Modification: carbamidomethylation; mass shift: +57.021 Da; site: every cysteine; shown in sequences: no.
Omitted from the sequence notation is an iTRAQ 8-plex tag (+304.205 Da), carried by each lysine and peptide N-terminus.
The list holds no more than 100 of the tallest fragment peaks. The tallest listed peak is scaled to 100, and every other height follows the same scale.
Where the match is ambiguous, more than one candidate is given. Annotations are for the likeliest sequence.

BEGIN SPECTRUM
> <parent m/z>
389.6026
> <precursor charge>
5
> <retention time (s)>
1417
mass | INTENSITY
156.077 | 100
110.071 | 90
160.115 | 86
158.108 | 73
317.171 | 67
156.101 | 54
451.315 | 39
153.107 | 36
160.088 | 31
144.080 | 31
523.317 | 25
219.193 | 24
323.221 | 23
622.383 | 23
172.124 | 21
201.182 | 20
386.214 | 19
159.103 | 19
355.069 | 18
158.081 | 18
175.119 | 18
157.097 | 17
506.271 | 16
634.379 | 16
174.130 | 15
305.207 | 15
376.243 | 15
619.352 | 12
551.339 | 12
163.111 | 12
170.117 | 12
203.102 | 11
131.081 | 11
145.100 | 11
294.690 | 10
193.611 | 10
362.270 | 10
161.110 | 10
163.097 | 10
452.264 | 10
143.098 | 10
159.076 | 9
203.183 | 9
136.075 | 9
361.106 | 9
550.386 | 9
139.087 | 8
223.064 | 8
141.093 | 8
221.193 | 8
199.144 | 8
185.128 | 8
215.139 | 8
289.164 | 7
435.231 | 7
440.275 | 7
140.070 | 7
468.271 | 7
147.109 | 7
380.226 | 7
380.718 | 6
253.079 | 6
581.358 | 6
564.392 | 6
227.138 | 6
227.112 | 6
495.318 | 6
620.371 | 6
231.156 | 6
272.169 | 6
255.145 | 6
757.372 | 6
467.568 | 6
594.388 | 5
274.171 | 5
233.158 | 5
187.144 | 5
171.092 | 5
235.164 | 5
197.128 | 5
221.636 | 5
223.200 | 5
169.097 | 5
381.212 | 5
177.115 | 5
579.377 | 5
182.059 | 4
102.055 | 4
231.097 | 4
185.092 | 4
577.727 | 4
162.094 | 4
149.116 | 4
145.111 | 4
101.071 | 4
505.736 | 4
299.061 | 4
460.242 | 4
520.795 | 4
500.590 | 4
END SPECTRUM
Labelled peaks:
  102.06 immonium E
  110.07 immonium H
  175.12 y1+
  193.61 y3++
  289.16 y2+
  386.21 y3+
  757.37 y6+
Proposed peptide: TELTVSHDFSHPNR (prob. 90%)
PTMs: only the fixed ones
Calculated mass: 1942.9804 Da
Precursor error: -1.9 ppm
Intensity explained: 11%
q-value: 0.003
Neutral mass: 1942.977 Da
Stretches of unproven order: T1-D8, F9-H11

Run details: The biological material was derived from Penaeus vannamei. Hepatopancreas protein extraction, iTRAQ labelling of pooled subgroups (3 per group), LC-MS/MS on a Q Exactive HF. Recorded for this sample: material: hepatopancreas; treatment: white spot syndrome virus infection; time: 12 h post infection. Enzyme: trypsin. The instrument in this experiment was Q Exactive HF.